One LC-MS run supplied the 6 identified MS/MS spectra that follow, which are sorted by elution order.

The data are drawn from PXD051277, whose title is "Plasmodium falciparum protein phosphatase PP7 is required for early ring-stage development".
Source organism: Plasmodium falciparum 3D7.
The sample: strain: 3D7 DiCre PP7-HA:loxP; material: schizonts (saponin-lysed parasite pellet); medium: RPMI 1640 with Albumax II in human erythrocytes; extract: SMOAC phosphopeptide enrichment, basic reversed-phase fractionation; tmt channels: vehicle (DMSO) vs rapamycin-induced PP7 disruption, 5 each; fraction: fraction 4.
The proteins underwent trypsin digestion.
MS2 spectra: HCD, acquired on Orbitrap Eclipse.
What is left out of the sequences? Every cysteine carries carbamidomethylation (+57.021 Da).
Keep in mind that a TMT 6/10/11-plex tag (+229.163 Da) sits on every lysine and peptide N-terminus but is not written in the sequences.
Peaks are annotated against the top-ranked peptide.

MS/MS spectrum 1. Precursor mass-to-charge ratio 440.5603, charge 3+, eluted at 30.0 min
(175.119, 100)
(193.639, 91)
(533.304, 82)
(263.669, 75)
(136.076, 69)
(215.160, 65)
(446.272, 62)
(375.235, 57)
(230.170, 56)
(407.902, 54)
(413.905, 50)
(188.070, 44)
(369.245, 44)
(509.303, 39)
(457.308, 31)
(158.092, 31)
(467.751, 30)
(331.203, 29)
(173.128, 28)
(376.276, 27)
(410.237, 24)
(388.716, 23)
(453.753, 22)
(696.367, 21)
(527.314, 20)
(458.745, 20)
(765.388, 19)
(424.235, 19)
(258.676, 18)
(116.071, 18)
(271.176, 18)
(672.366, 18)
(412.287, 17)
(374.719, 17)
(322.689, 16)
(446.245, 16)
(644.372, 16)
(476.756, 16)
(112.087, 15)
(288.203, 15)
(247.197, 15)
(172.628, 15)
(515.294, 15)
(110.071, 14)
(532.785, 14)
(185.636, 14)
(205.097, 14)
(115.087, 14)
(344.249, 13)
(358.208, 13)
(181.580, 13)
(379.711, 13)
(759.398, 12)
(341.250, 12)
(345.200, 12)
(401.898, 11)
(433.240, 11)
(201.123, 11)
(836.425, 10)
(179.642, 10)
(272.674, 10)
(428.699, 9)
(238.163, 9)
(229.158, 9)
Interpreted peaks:
mz,ion
175.119,y(1)
288.203,y(2)
375.235,y(3)
446.272,y(4)
533.304,y(5)
696.367,y(6)
193.639,b(1)^2+
457.308,b(2)
229.158,b(2)^2+
158.092,y(1)-17
271.176,y(2)-17
358.208,y(3)-17
515.294,y(5)-18
765.388,y(7)-98
836.425,y(8)-98
263.669,b(3)-98^2+
345.200,b(4)-98^2+
388.716,b(5)-98^2+
428.699,b(5)-18^2+
424.235,b(6)-98^2+
467.751,b(7)-98^2+
407.902,p-98^3+
173.128,internal SI-28
201.123,internal SI
112.087,Imm-R-17
136.076,Imm-Y
230.170,cleaved tag
Match: RAS[Phospho]YSASIR (firm)
Chemical formula: C50[13C]4H92N16[15N]O19P | Mass error: -0.5 ppm | Backbone bonds with an ion: 8 of 8 | Order not fixed by the main ion series: none

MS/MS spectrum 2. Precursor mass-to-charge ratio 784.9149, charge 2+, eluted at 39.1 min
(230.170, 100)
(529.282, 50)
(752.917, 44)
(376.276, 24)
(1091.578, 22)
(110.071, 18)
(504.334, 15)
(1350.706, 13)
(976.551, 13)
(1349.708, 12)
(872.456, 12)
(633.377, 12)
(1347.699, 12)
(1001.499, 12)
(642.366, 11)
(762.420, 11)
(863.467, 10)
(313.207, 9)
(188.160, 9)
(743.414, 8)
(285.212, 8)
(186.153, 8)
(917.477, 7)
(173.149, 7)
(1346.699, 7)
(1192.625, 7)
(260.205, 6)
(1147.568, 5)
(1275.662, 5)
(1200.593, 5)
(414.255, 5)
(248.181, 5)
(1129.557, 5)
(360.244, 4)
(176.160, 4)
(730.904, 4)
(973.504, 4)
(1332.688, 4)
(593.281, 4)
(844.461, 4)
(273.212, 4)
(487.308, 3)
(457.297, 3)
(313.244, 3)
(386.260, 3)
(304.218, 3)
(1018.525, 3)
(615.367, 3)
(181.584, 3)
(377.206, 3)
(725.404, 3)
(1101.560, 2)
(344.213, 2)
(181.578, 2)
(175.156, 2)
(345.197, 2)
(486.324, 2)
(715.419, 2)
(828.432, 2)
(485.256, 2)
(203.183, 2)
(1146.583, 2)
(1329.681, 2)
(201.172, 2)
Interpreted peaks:
mz,ion
376.276,y(1)
504.334,y(2)
633.377,y(3)
762.420,y(4)
863.467,y(5)
976.551,y(6)
1091.578,y(7)
1192.625,y(8)
377.206,b(1)
593.281,b(3)
486.324,y(2)-18
487.308,y(2)-17
615.367,y(3)-18
414.255,b(2)-64
529.282,b(3)-64
642.366,b(4)-64
743.414,b(5)-64
872.456,b(6)-64
1001.499,b(7)-64
1129.557,b(8)-64
752.917,p-64^2+
230.170,cleaved tag
Match: M[Oxidation]TDLTEEQK (firm)
Chemical formula: C60[13C]8H115N13[15N]2O24S | Mass error: -1.1 ppm | Backbone bonds with an ion: 8 of 8 | Order not fixed by the main ion series: none

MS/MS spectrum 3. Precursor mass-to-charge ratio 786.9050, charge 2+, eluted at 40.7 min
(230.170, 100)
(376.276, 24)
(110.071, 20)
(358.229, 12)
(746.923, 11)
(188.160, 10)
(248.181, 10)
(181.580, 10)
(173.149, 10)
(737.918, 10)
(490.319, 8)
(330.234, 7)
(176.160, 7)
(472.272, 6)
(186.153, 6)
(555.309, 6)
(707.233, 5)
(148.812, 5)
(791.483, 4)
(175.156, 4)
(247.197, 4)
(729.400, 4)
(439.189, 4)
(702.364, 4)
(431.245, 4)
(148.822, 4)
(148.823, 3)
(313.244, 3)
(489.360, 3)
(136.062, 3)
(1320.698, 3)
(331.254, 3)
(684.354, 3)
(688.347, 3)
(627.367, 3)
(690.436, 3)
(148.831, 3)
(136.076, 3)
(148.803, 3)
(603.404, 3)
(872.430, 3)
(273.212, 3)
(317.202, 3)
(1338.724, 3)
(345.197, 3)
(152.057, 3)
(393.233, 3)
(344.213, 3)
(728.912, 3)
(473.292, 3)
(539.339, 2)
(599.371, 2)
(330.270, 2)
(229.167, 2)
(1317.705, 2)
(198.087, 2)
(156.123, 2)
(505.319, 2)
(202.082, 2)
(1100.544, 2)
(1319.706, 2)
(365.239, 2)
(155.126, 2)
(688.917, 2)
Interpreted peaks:
mz,ion
376.276,y(1)
490.319,y(2)
603.404,y(3)
690.436,y(4)
791.483,y(5)
358.229,b(1)
472.272,b(2)
473.292,y(2)-17
555.309,b(3)-98
684.354,b(4)-98
872.430,b(6)-98
330.234,a(1)
737.918,p-98^2+
230.170,cleaved tag
Match: QNT[Phospho]ETSLNK (good)
Chemical formula: C57[13C]8H112N15[15N]2O25P | Mass error: -0.5 ppm | Backbone bonds with an ion: 7 of 8 | Order not fixed by the main ion series: T3-E4

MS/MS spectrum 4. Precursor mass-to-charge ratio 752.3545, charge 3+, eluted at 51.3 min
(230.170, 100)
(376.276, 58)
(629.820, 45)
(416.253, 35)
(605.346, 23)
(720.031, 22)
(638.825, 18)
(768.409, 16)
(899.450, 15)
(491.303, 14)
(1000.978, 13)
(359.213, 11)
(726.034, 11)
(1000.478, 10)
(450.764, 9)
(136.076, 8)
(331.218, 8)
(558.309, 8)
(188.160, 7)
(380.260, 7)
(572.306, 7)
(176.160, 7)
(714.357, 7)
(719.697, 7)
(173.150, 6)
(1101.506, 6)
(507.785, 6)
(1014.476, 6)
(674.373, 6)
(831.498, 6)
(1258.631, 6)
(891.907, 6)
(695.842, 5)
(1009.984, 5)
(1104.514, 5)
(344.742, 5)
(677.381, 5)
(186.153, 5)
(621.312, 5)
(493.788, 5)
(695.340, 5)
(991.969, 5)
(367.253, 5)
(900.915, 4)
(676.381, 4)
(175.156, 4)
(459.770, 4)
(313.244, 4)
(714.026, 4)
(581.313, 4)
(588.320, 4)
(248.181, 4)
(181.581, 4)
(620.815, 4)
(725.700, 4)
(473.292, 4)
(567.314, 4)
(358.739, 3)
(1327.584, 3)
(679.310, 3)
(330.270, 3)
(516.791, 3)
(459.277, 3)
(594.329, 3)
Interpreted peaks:
mz,ion
376.276,y(1)
491.303,y(2)
605.346,y(3)
768.409,y(4)
899.450,y(5)
1014.476,y(6)
359.213,b(1)
358.739,b(2)^2+
831.498,b(3)
416.253,b(3)^2+
473.292,y(2)-18
588.320,y(3)-17
450.764,b(4)-98^2+
507.785,b(5)-98^2+
572.306,b(6)-98^2+
1258.631,b(7)-98
629.820,b(7)-98^2+
695.340,b(8)-98^2+
331.218,a(1)
719.697,p-98^3+
136.076,Imm-Y
230.170,cleaved tag
695.842,b(8)-98^2+ isotope
Match: EKDS[Phospho]NEDMYNDK (firm)
Chemical formula: C83[13C]12H151N19[15N]3O36PS | Mass error: -0.7 ppm | Backbone bonds with an ion: 9 of 11 | Order not fixed by the main ion series: S4-E6

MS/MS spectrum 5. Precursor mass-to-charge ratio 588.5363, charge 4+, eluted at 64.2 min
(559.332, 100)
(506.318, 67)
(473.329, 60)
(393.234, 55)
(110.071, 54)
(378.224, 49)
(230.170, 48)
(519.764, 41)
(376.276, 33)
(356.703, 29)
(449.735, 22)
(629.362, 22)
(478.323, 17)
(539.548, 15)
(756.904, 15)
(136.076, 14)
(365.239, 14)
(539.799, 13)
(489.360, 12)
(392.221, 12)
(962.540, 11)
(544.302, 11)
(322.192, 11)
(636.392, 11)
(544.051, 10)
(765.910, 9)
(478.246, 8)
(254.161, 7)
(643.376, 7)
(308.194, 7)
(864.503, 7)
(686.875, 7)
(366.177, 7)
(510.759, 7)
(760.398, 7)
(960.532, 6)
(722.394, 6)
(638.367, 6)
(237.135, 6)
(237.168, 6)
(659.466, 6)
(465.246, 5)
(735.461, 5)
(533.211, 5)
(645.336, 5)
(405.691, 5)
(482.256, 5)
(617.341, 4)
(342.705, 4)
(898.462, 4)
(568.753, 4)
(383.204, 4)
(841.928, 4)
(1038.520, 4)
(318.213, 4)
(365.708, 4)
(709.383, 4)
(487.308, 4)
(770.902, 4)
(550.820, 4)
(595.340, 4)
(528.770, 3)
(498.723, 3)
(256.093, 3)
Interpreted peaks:
mz,ion
376.276,y(1)
473.329,y(2)
237.168,y(2)^2+
636.392,y(3)
735.461,y(4)
864.503,y(5)
559.332,y(7)^2+
393.234,b(1)
506.318,b(2)
643.376,b(3)
322.192,b(3)^2+
405.691,b(4)^2+
498.723,b(6)^2+
550.820,y(7)-17^2+
629.362,y(9)-98^2+
686.875,y(10)-98^2+
722.394,y(11)-98^2+
356.703,b(4)-98^2+
392.221,b(5)-98^2+
898.462,b(6)-98
449.735,b(6)-98^2+
478.246,b(7)-98^2+
568.753,b(8)-98^2+
365.239,a(1)
478.323,a(2)
254.161,internal PR
383.204,internal PRE
645.336,internal PREVY
110.071,Imm-H
136.076,Imm-Y
230.170,cleaved tag
Match: YIHS[Phospho]ADGT[Phospho]PREVYPK (firm)
Chemical formula: C94[13C]8H159N23[15N]2O34P2 | Mass error: -0.2 ppm | Backbone bonds with an ion: 11 of 14 | Order not fixed by the main ion series: A5-D6, G7-T8, P9-R10

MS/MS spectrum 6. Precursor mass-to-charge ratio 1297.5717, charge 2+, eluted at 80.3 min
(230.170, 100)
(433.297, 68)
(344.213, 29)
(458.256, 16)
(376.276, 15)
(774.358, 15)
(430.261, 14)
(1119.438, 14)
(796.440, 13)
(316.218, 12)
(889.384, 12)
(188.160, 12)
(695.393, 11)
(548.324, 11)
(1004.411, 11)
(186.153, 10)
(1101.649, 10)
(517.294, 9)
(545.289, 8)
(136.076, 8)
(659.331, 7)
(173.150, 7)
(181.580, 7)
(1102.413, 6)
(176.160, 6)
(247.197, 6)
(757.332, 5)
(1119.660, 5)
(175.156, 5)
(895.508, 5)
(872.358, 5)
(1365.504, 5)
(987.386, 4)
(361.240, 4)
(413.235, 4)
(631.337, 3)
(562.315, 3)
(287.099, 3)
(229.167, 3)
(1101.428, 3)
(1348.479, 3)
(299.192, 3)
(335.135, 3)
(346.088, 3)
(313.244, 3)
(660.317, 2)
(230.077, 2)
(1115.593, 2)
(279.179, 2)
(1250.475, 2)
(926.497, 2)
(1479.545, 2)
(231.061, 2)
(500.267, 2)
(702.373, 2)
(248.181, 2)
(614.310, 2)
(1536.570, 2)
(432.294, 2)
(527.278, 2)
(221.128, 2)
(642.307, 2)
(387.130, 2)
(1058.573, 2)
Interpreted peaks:
mz,ion
376.276,y(1)
433.297,y(2)
548.324,y(3)
695.393,y(4)
796.440,y(5)
895.508,y(6)
1058.573,y(7)
1115.593,y(8)
344.213,b(1)
458.256,b(2)
545.289,b(3)
659.331,b(4)
774.358,b(5)
889.384,b(6)
1004.411,b(7)
1119.438,b(8)
1250.475,b(9)
1365.504,b(10)
1479.545,b(11)
1536.570,b(12)
527.278,b(3)-18
642.307,b(4)-17
757.332,b(5)-17
872.358,b(6)-17
987.386,b(7)-17
1101.428,b(8)-18
1102.413,b(8)-17
1348.479,b(10)-17
316.218,a(1)
430.261,a(2)
517.294,a(3)
631.337,a(4)
230.077,internal ND
231.061,internal DD
287.099,internal DNG
335.135,internal NGY
346.088,internal DDD
136.076,Imm-Y
230.170,cleaved tag
Match: NNSNDDDDMDNGYVTFDGK (firm)
Chemical formula: C101[13C]8H162N26[15N]2O43S | Mass error: +0.3 ppm | Backbone bonds with an ion: 18 of 18 | Order not fixed by the main ion series: none